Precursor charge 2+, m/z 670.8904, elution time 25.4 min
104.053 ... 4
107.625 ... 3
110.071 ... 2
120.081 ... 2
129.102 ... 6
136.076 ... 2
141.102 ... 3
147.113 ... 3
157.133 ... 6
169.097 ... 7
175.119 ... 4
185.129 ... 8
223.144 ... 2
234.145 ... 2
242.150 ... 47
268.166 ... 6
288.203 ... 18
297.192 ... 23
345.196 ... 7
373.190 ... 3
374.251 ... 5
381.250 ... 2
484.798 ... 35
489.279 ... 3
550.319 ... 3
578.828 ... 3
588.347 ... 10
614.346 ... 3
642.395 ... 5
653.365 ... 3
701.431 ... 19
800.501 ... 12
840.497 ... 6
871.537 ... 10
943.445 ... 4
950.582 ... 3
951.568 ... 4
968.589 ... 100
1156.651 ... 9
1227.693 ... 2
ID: LAGMPAVIVDRAK
Match confidence: 99%
Modifications: none
Elemental formula: C59H105N17O16S
Precursor error: +1.2 ppm
Matched intensity: 81%
Bonds covered: 11 of 12
Protein match: DNA mismatch repair protein MutS (mutS, B2UMX9)
Protein positions: 765-777
Protein's organism: Akkermansia muciniphila
Residues whose order the peaks leave open: R11-A12
Peak identities:
imm(M)	104.053
y1-H2O	129.102
internal PA-CO	141.102
y1	147.113
a2	157.133
internal PA	169.097
b2	185.129
b3	242.150
internal PAV	268.166
a4	345.196
b4	373.190
y3	374.251
internal PAVI	381.250
y9(2+)	484.798
y4	489.279
y10(2+)	550.319
y11(2+)	578.828
y5	588.347
y12(2+)	614.346
y6	701.431
y7	800.501
y8	871.537
y9-H2O	950.582
y9-NH3	951.568
y9	968.589
y11	1156.651
y12	1227.693

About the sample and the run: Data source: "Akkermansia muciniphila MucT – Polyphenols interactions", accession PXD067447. Sample species: Akkermansia muciniphila ATCC BAA-835. Recorded for this sample: strain: MucT (ATCC BAA-835); material: cells; medium: basal medium; treatment: vehicle control; time: 21 h. Digestion: trypsin. Measured on Orbitrap Exploris 480 (HCD).